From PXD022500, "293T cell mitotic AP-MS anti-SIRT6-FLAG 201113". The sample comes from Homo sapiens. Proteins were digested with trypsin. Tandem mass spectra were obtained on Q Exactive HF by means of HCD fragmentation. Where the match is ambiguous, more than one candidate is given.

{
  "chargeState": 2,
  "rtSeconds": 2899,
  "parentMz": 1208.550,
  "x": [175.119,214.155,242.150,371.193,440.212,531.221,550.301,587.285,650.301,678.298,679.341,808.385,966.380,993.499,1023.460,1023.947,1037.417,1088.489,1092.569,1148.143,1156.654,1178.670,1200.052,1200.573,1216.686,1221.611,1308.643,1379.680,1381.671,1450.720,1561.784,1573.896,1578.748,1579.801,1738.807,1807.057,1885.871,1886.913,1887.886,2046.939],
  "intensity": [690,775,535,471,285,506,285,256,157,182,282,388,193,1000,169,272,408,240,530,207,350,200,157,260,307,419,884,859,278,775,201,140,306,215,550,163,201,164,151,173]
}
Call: (cam)-ALEC(cam)FC(cam)QAASEVGKEEFLDR
Confidence: 0.75
Precursor neutral mass: 2415.085 Da
Peak labels: [(175.119, "y1"), (550.301, "y4"), (679.341, "y5"), (808.385, "y6"), (993.499, "y8"), (1092.569, "y9"), (1221.611, "y10"), (1308.643, "y11"), (1379.680, "y12"), (1450.720, "y13"), (1738.807, "y15"), (1885.871, "y16"), (1023.460, "y17 2+"), (242.150, "b2"), (371.193, "b3"), (531.221, "b4"), (678.298, "b5"), (966.380, "b7"), (1037.417, "b8"), (214.155, "a2"), (650.301, "a5")]